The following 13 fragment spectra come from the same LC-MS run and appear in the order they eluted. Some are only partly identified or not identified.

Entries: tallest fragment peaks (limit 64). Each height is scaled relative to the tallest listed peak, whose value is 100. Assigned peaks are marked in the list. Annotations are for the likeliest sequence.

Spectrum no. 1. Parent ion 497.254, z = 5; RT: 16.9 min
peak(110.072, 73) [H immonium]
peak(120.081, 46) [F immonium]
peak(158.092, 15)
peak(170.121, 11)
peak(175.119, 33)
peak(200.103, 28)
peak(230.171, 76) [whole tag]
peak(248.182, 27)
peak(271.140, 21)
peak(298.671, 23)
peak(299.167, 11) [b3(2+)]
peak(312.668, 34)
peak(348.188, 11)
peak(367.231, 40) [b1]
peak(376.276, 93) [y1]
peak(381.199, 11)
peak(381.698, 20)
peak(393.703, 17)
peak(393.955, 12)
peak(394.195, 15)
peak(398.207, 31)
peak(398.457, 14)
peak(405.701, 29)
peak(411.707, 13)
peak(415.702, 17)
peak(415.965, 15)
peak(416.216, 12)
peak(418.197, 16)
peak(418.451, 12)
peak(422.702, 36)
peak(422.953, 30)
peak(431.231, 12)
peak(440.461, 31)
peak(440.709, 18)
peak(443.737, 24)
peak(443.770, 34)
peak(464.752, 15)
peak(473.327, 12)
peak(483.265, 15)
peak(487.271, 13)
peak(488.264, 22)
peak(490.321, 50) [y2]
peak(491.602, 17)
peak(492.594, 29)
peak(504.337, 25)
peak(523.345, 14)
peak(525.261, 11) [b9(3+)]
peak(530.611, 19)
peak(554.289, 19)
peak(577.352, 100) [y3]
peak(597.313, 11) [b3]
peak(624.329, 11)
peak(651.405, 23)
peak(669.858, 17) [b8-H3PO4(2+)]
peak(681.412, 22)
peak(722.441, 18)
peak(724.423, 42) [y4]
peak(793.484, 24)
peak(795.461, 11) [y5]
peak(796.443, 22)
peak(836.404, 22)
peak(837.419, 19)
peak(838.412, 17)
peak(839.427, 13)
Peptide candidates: {"[TMT6plex]-HTEES[Phospho]GEK[TMT6plex]HNAFSNK[TMT6plex]": 0.90}
Elemental formula: C95[13C]12H168N26[15N]3O36P | Calculated monoisotopic mass: 2481.2258 Da | Share of listed intensity explained: 36% | Bond coverage: 8 of 14

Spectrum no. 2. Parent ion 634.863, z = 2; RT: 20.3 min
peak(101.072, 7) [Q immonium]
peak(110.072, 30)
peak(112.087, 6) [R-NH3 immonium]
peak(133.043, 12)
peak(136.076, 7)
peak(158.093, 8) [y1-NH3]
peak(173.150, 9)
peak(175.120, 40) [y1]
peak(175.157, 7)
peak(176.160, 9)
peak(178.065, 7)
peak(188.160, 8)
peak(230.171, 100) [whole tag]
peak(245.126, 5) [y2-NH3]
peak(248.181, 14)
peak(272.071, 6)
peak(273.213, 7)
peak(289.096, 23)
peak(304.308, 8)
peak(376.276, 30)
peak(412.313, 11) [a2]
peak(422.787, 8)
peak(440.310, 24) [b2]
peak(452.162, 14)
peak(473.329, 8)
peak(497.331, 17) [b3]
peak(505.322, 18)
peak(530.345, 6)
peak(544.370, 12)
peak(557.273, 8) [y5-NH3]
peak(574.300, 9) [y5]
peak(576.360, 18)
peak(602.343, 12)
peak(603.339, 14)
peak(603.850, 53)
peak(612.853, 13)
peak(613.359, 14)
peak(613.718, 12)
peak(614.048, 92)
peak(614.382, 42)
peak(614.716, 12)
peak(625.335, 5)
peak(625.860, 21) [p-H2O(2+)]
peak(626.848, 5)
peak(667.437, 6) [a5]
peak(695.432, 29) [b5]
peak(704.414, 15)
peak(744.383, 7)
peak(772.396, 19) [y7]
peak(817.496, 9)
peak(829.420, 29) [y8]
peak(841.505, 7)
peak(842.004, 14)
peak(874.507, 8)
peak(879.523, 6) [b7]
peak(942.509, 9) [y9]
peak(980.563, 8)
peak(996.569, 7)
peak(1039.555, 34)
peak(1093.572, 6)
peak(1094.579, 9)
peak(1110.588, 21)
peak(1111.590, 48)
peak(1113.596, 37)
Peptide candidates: {"[TMT6plex]-PLGPTPSQSR": 0.99}
Elemental formula: C52[13C]4H94N15[15N]O17 | Calculated monoisotopic mass: 1267.7087 Da | Share of listed intensity explained: 32% | Bond coverage: 6 of 9

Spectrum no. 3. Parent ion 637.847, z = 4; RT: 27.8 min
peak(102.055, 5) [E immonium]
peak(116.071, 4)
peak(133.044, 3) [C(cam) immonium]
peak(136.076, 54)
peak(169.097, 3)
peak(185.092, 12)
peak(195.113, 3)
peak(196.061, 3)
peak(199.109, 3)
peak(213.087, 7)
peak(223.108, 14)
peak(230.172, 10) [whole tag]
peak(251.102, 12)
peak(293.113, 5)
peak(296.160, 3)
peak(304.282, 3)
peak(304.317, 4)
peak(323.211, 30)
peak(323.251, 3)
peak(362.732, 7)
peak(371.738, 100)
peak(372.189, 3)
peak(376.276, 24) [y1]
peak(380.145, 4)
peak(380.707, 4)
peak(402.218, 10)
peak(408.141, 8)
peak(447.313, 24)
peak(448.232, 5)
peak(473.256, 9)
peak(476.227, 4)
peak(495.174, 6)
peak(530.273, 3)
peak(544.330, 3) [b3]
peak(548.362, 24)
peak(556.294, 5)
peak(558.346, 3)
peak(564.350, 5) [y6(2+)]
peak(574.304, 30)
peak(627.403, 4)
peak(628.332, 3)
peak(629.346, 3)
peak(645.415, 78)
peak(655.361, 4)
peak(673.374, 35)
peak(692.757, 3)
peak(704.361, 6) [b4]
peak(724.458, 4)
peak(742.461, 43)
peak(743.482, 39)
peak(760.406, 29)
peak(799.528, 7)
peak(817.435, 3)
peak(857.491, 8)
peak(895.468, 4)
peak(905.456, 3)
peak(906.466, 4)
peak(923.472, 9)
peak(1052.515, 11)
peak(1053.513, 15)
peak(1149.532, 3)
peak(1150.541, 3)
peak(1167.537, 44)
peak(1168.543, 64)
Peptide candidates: {"[TMT6plex]-NSLC[Carbamidomethyl]IENSC[Carbamidomethyl]IAAHDK[TMT6plex]K[TMT6plex] picked at isotope +1": 0.45}

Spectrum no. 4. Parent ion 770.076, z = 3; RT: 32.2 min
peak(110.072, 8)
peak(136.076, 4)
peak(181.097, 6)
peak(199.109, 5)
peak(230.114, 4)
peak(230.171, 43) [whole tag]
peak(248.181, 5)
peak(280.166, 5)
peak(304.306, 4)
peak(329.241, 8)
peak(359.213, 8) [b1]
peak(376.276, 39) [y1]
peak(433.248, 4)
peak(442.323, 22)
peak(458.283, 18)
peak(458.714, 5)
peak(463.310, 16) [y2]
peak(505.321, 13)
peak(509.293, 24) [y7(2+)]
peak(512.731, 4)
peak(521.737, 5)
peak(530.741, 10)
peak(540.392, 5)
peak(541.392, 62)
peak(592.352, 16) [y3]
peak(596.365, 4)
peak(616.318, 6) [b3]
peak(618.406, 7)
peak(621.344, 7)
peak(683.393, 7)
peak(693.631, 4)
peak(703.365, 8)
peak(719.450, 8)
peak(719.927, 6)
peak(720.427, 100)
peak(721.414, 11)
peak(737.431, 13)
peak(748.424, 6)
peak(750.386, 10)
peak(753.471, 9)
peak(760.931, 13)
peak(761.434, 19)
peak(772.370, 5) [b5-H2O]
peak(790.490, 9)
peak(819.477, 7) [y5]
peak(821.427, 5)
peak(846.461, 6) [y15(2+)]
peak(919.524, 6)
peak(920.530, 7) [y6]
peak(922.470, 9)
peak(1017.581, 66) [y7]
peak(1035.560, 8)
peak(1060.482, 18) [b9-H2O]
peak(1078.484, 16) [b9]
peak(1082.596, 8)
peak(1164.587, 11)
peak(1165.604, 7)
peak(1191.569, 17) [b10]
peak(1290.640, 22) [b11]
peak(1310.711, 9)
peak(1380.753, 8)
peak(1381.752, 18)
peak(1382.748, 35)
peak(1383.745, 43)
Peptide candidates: {"[TMT6plex]-EQESSSGGSLVPTVQESK[TMT6plex] picked at isotope +1": 0.99}
Elemental formula: C91[13C]8H165N23[15N]2O37 | Calculated monoisotopic mass: 2306.2007 Da | Share of listed intensity explained: 34% | Bond coverage: 10 of 17

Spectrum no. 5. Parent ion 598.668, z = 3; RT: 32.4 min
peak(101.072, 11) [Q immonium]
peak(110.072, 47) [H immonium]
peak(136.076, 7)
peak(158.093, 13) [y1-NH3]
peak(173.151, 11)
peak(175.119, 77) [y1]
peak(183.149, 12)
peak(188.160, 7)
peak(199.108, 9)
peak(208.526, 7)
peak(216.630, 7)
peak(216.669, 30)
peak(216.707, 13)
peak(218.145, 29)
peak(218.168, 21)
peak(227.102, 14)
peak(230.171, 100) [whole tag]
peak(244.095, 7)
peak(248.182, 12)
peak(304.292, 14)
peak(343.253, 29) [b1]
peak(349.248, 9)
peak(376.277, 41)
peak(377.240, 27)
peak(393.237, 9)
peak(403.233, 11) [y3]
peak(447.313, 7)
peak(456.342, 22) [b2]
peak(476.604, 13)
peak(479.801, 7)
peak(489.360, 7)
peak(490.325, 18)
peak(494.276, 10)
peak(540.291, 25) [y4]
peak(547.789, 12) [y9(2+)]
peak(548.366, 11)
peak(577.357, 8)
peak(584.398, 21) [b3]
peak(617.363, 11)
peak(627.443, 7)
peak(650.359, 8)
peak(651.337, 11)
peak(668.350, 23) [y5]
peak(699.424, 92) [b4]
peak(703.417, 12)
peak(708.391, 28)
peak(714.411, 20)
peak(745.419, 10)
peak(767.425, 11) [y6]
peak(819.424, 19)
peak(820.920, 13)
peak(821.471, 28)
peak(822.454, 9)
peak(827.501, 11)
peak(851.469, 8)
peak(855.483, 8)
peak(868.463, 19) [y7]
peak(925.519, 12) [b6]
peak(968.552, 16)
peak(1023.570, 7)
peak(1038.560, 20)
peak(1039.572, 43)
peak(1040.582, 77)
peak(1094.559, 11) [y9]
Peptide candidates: {"[TMT6plex]-LIQDPETVQHLDR picked at isotope +1": 0.99}
Elemental formula: C75[13C]4H130N21[15N]O25 | Calculated monoisotopic mass: 1791.9682 Da | Share of listed intensity explained: 42% | Bond coverage: 10 of 12

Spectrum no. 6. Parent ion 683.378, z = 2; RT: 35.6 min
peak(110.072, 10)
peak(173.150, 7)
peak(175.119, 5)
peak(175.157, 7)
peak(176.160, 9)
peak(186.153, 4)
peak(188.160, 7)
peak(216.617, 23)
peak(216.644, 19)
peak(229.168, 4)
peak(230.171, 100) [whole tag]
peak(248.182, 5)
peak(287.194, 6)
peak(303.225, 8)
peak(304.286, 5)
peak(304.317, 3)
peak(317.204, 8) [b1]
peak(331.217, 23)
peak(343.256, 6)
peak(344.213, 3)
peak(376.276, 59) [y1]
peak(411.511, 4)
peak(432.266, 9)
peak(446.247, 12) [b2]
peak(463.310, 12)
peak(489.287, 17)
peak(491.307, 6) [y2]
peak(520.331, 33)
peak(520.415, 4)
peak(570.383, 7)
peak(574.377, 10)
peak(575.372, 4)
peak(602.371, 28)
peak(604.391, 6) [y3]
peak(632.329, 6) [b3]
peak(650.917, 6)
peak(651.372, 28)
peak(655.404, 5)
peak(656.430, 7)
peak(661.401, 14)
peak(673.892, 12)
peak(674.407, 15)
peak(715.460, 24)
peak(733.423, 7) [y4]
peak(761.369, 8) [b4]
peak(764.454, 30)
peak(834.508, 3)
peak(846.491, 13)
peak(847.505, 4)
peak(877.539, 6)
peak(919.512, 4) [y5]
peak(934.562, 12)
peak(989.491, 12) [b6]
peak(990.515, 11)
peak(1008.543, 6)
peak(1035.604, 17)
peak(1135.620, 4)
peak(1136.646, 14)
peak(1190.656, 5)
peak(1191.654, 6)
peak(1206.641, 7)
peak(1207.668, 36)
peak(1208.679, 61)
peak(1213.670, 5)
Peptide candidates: {"[TMT6plex]-SEWELDK[TMT6plex] picked at isotope +1": 0.99}
Elemental formula: C56[13C]8H99N11[15N]2O19 | Calculated monoisotopic mass: 1363.7389 Da | Share of listed intensity explained: 27% | Bond coverage: 6 of 6

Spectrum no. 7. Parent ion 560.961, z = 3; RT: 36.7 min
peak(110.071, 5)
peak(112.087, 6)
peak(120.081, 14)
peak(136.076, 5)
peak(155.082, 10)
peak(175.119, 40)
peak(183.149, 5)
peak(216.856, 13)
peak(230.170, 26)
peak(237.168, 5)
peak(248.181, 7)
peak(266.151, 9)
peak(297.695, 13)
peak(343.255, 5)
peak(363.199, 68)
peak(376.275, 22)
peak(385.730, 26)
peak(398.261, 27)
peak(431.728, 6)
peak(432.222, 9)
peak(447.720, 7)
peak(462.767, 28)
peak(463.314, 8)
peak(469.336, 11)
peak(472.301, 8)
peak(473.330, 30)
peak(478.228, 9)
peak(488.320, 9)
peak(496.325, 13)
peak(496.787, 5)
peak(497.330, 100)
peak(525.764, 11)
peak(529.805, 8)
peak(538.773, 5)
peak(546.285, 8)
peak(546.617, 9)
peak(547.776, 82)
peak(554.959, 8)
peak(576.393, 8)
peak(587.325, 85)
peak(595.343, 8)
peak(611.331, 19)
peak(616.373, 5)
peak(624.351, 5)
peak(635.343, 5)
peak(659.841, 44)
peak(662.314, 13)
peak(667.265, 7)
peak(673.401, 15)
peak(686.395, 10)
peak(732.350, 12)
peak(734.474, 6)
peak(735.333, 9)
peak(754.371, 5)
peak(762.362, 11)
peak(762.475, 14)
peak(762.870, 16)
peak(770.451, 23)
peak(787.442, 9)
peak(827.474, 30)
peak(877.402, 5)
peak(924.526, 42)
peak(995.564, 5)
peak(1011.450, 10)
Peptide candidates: no confident match

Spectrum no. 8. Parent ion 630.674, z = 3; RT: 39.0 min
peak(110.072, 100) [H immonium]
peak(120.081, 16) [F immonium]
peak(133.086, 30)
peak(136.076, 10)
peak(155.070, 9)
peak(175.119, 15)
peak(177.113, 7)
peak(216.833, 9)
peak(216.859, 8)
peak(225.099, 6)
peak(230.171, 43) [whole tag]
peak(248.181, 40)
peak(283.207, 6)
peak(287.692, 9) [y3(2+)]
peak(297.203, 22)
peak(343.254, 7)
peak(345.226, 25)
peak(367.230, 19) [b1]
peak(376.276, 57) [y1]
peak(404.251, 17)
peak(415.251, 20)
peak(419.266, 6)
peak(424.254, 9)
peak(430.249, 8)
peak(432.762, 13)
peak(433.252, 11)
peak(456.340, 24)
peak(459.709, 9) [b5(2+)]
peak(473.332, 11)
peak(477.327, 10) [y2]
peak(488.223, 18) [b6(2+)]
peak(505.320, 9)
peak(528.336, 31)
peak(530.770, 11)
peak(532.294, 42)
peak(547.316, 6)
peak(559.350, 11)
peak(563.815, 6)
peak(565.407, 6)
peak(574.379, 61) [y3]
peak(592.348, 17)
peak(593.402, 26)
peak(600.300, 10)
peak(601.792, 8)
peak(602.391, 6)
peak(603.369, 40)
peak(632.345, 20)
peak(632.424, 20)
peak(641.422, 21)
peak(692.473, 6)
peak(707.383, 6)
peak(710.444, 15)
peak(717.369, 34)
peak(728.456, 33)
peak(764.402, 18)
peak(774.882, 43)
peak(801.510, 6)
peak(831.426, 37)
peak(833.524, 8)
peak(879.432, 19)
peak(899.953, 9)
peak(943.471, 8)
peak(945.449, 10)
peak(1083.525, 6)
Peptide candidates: {"[TMT6plex]-HPC[Carbamidomethyl]FM[Oxidation]GIN[Deamidated]IPTK[TMT6plex]": 0.45, "[TMT6plex]-HPC[Carbamidomethyl]FM[Oxidation]GINIPTK[TMT6plex] picked at isotope +1": 0.40}
The extra dalton could be deamidation or an isotope peak.

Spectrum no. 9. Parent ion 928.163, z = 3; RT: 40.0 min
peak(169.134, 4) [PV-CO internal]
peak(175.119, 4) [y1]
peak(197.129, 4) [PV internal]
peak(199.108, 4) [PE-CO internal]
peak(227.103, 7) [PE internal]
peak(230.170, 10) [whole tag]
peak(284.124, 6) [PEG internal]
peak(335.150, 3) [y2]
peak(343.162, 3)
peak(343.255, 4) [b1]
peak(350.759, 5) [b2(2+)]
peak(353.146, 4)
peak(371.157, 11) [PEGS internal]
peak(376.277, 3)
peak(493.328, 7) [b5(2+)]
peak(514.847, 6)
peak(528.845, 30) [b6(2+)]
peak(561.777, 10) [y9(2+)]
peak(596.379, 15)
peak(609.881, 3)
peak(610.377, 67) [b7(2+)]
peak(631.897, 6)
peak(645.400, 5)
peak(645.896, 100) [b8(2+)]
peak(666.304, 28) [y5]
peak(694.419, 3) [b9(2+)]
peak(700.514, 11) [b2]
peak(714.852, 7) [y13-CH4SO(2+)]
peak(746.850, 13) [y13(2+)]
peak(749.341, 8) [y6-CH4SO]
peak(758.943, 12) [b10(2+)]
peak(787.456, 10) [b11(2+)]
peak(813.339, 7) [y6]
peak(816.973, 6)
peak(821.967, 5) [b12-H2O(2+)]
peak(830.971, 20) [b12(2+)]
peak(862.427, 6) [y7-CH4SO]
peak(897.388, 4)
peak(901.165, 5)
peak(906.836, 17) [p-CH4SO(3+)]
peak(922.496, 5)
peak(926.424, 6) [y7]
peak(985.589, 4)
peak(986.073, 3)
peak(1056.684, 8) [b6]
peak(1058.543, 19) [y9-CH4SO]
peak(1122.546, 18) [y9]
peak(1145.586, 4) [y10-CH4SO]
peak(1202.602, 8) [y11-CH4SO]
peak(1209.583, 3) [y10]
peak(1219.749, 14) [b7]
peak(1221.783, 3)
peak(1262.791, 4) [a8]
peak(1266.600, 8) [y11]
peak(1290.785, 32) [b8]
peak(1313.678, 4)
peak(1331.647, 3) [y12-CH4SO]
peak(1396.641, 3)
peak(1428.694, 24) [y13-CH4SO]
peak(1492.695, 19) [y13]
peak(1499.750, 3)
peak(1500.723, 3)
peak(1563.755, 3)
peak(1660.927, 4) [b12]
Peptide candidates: {"[TMT6plex]-LK[TMT6plex]PSTAYAPEGSPVLM[Oxidation]PAYC[Carbamidomethyl]R": 0.99}
Elemental formula: C119[13C]8H202N28[15N]2O35S2 | Calculated monoisotopic mass: 2781.4599 Da | Share of listed intensity explained: 87% | Bond coverage: 15 of 20 | Peptide ends: one end was not made by the enzyme

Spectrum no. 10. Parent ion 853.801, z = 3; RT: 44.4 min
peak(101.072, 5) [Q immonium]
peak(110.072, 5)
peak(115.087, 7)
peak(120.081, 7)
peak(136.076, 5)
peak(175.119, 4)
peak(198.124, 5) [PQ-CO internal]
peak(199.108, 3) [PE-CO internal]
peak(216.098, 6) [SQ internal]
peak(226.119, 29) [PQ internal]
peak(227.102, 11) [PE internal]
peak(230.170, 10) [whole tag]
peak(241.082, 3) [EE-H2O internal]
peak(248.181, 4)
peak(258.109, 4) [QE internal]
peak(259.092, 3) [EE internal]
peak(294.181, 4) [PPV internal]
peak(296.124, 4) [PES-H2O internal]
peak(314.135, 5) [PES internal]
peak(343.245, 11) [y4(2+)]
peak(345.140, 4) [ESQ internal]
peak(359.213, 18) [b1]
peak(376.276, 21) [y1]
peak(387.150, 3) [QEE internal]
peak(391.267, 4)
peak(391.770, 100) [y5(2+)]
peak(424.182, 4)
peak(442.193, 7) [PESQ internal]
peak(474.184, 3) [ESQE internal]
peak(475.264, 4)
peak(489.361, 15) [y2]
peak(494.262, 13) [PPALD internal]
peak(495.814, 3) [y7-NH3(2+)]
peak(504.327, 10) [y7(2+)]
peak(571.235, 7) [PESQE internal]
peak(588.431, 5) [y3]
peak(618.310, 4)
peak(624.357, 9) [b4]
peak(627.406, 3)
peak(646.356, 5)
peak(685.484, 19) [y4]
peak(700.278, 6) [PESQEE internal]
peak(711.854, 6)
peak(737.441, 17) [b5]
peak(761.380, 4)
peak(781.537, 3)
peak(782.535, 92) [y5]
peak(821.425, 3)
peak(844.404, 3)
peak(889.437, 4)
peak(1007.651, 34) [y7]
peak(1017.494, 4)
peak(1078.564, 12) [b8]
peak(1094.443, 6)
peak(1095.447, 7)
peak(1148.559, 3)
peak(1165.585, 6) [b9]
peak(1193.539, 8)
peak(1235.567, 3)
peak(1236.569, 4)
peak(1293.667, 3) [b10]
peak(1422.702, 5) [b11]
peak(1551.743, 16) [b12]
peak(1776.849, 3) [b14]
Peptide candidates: {"[TMT6plex]-EPPALDPESQEEPQPPVLK[TMT6plex] picked at isotope +1": 0.99}
Elemental formula: C109[13C]8H186N24[15N]2O37 | Calculated monoisotopic mass: 2557.3681 Da | Share of listed intensity explained: 83% | Bond coverage: 13 of 18

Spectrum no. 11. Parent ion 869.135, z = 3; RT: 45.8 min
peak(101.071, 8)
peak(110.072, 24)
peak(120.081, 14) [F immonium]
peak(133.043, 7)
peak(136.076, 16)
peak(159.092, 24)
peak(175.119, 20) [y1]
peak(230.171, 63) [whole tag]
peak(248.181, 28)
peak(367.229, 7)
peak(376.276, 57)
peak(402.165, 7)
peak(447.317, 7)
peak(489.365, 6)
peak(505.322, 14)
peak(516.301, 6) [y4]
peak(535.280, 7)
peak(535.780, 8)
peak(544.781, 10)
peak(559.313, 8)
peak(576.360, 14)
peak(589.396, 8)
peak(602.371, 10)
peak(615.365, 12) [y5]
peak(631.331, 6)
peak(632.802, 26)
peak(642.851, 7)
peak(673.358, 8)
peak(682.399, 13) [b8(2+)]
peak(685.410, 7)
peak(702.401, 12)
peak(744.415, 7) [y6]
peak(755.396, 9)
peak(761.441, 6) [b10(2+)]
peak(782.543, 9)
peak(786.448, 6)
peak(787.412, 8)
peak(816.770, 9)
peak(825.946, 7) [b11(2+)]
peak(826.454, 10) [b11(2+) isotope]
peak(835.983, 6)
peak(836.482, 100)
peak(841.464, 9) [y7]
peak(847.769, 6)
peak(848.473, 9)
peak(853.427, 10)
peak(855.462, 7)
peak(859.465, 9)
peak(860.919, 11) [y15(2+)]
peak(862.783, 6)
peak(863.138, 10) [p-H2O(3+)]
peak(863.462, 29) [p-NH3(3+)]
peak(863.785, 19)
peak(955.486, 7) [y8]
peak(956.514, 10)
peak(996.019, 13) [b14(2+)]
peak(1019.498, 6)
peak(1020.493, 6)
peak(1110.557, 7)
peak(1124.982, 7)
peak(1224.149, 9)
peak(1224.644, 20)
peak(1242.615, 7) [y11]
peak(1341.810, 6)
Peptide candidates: {"[TMT6plex]-K[TMT6plex]ANIPIMDTGENPEVPFPR and a sodium ion in place of a proton (+21.982 Da), position not fixed by the fragments": 0.90}

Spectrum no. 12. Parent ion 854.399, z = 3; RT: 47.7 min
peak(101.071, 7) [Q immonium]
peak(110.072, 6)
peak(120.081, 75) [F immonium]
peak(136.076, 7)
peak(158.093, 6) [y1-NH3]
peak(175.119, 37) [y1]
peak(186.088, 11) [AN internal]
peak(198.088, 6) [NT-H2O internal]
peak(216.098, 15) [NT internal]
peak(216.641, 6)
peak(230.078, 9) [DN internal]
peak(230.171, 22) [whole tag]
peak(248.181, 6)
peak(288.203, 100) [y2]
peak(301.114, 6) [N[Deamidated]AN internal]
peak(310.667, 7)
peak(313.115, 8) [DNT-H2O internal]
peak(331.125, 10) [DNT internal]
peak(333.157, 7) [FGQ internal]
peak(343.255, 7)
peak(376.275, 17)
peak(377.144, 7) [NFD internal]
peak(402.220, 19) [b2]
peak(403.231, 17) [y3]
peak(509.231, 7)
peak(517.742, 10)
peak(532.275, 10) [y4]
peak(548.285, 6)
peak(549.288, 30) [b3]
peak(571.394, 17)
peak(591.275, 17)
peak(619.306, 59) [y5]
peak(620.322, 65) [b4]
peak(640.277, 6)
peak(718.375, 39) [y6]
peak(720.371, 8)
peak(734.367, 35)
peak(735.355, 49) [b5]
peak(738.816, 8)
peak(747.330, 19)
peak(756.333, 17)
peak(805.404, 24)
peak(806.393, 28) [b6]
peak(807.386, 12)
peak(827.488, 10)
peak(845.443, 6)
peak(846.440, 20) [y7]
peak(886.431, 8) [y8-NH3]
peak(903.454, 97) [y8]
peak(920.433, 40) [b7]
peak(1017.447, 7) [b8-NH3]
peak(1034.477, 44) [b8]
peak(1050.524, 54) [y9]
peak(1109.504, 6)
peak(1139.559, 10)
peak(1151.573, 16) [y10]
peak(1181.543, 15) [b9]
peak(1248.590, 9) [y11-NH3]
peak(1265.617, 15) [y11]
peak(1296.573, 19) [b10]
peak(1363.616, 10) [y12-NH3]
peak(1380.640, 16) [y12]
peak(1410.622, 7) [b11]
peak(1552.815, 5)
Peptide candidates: {"[TMT6plex]-GDFAN[Deamidated]ANNFDNTFGQVSEDLR": 0.65, "[TMT6plex]-GDFANAN[Deamidated]NFDNTFGQVSEDLR": 0.30}
Positional isomers that this scan does not fully resolve.

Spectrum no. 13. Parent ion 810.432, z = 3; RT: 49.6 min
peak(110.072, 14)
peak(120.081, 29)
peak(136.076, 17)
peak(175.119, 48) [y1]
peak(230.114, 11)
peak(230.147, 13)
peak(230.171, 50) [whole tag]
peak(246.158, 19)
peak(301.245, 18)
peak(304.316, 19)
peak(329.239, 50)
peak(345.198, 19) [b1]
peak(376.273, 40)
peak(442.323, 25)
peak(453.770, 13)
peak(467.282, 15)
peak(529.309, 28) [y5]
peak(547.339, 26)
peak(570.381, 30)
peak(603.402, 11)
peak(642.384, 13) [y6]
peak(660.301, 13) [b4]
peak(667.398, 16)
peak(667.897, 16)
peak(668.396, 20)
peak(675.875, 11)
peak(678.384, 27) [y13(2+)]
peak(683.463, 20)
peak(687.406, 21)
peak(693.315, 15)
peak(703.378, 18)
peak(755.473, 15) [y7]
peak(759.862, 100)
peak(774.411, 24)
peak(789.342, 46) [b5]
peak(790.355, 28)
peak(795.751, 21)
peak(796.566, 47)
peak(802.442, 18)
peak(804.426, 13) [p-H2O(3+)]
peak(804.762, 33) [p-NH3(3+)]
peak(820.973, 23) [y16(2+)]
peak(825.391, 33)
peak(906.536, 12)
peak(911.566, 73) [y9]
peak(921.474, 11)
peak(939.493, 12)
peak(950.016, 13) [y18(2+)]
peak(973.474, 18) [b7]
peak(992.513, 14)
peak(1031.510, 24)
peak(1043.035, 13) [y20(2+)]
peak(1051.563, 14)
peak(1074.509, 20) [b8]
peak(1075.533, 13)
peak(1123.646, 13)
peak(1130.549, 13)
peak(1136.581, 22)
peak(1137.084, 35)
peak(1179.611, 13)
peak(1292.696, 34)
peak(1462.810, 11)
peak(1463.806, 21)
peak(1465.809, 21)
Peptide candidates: {"[TMT6plex]-DGEEELATPPLDGVILPGVTR with a sodium ion in place of a proton (+21.982 Da) (unlocalised)": 0.90}

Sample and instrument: Organism: Rattus norvegicus. Protein cleavage by trypsin. Fragmentation: HCD; instrument: Q Exactive HF.